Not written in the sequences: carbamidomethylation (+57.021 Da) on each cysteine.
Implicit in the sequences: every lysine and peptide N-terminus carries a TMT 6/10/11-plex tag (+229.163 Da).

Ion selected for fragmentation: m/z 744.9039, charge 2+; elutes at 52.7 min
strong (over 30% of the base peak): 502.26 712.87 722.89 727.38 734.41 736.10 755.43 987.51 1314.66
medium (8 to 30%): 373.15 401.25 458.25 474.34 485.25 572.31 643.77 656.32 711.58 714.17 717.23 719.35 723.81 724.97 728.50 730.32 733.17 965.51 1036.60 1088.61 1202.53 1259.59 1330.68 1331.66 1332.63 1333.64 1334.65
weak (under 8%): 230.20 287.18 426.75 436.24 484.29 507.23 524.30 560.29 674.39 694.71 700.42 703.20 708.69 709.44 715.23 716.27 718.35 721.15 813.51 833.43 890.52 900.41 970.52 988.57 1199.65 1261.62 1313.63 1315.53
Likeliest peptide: GNTPGVPLAYDR
Confidence: near certain, 99%
PTMs: only the fixed ones | Elemental formula: C63[13C]4H106N17[15N]O20 | Theoretical neutral mass: 1487.7935 Da | Matched intensity: 60% | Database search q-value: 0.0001 | From protein: Coiled-coil domain-containing protein 15 (CCDC15, Q0P6D6) | Position in protein: 731-742 | Organism: Homo sapiens | Neutral mass: 1487.793 Da | Residues whose order the peaks leave open: P7-L8
Labelled peaks: 524.30 [y4], 734.41 [y6], 833.43 [y7], 890.52 [y8], 987.51 [y9], 1088.61 [y10], 1202.53 [y11], 287.18 [b1], 401.25 [b2], 502.26 [b3], 656.32 [b5], 755.43 [b6], 965.51 [b8], 1036.60 [b9], 1199.65 [b10], 1314.66 [b11], 436.24 [y3-NH3], 507.23 [y4-NH3], 970.52 [y9-NH3], 484.29 [b3-H2O], 485.25 [b3-NH3], 373.15 [a2], 474.34 [a3], 727.38 [a6], 736.10 [precursor-H2O++], 988.57 [y9 M+1], 1315.53 [b11 M+1]

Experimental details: Taxonomy: Homo sapiens. Sample details: run type: fraction series; strain: Jurkat; material: cells; health: T-cell acute lymphoblastic leukemia cell line; time: 4 hours; tmt channels: vehicle (DMSO) x3, ALV1 1 µM, ALV2 1 µM; fraction: 6. The proteins were cleaved with trypsin. Fragmentation by CID; spectra measured on Orbitrap Fusion Lumos. Fragment masses are of low resolution, good to about 0.5 m/z.